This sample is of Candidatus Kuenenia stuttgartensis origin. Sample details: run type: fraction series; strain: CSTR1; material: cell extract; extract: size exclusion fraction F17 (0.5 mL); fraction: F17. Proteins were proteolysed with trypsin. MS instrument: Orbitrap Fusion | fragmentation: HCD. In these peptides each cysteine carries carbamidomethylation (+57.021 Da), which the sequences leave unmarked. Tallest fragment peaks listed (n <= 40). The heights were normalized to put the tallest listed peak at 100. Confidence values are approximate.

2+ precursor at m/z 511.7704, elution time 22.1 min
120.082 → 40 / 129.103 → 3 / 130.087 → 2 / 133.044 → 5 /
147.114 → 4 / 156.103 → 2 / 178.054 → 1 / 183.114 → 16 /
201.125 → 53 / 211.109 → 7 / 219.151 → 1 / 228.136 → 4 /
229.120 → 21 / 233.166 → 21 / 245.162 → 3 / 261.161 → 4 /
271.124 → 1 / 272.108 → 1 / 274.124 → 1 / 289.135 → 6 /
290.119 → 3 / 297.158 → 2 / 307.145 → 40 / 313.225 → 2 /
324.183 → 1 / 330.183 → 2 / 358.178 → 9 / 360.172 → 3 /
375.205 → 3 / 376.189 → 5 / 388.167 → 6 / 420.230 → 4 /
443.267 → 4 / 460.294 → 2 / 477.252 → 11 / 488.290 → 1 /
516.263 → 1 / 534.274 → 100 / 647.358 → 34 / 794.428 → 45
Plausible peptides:
  EVFIGGICK (confidence 0.99)
From protein: Arginine biosynthesis bifunctional protein ArgJ (argJ, Q1PZS8)
Protein positions: 180-188
Residues the ladder does not order: E1-V2
Fragment annotation:
120.082,Imm-F
129.103,y1-18
130.087,y1-17
133.044,Imm-C(cam)
147.114,y1
201.125,a2
211.109,b2-18
228.136,IGG internal
229.120,b2
233.166,FI-28 internal
261.161,FI internal
274.124,IC internal
289.135,y2-18
290.119,y2-17
307.145,y2
324.183,y6(2+)
358.178,b3-18
375.205,FIGG internal
376.189,b3
388.167,GGIC internal
420.230,y3
477.252,y4
534.274,y5
647.358,y6
794.428,y7